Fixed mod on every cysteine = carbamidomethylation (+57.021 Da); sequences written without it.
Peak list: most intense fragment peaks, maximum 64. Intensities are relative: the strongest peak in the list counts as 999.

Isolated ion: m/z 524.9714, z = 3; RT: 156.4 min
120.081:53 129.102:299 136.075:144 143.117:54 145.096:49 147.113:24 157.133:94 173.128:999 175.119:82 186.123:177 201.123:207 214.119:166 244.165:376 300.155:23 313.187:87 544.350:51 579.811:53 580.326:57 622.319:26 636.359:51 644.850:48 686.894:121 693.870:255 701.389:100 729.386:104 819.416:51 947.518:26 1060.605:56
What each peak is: 147.113 = y1, 244.165 = y2, 819.416 = y7, 947.518 = y8, 1060.605 = y9, 686.894 = y12^2+, 201.123 = b2, 129.102 = y1-18, 173.128 = a2, 186.123 = internal VN-28, 214.119 = internal VN, 300.155 = internal DIA, 313.187 = internal VNV, 120.081 = immonium F
Assignment: TVNVVLKDIAFEPK
Confidence: 0.90
Competing matches: none in contention
Share of listed intensity explained: 70%; Bonds covered: 6 of 13; Protein's organism: Pseudomonas putida; Stretches of unproven order: T1-V2, N3-V5, D8-E12

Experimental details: Source species: Pseudomonas putida KT2440. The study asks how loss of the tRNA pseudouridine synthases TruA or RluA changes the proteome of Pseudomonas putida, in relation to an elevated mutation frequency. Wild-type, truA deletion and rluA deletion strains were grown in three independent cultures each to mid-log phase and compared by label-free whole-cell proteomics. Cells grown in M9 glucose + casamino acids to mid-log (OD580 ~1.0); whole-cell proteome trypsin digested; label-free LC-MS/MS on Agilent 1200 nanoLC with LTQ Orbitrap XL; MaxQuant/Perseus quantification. Recorded for this sample: strain: PaW85 (KT2440 isogenic); material: whole cells; genotype: wild type; medium: M9 glucose + casamino acids; time: mid-log phase. The peptides result from digestion with trypsin. Analysis was carried out on LTQ Orbitrap XL.